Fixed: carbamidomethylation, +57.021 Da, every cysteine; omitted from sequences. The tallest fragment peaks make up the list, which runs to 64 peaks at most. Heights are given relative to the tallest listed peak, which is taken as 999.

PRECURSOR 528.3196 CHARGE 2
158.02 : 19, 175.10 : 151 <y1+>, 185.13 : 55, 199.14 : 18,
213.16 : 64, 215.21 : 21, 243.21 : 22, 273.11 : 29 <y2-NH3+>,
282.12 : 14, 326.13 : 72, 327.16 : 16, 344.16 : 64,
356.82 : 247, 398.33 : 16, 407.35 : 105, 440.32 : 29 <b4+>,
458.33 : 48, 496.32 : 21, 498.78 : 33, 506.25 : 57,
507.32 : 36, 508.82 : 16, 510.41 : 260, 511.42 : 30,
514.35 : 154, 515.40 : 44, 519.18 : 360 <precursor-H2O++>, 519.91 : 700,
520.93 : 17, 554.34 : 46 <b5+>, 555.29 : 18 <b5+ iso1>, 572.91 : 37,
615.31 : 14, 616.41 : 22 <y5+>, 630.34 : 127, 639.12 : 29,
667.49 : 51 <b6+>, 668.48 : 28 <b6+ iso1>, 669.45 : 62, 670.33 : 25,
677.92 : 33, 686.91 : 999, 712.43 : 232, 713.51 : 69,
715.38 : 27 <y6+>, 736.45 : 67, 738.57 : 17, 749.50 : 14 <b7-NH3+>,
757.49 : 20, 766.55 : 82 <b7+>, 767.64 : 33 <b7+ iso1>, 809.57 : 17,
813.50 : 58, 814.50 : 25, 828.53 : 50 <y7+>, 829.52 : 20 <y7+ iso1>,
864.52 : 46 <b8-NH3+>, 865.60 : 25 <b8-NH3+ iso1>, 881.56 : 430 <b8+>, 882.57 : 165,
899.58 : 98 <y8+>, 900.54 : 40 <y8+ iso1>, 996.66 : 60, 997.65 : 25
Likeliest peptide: RALVNLVDR, probability 0.99
Mods: none
Theoretical neutral mass: 1054.6247 Da
Precursor mass error: -0.1 ppm
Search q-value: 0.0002
Protein match: Flagellar associated protein (CHLRE_12g487700v5, A0A2K3D2B3)
Protein's organism: Chlamydomonas reinhardtii
Neutral mass: 1054.625 Da

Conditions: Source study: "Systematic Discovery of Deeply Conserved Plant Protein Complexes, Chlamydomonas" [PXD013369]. This one is from Chlamydomonas reinhardtii. Sample conditions: run type: fraction series; strain: UTEX 2337 (cell wall-less); material: whole cells; extract: nuclear extract (CelLytic PN kit); method: size exclusion fractionation (BioSep-SEC-s4000), Orbitrap Fusion; fraction: 27. Enzymatic digestion was performed using trypsin. The fragment scans are low resolution (about ±0.5 m/z).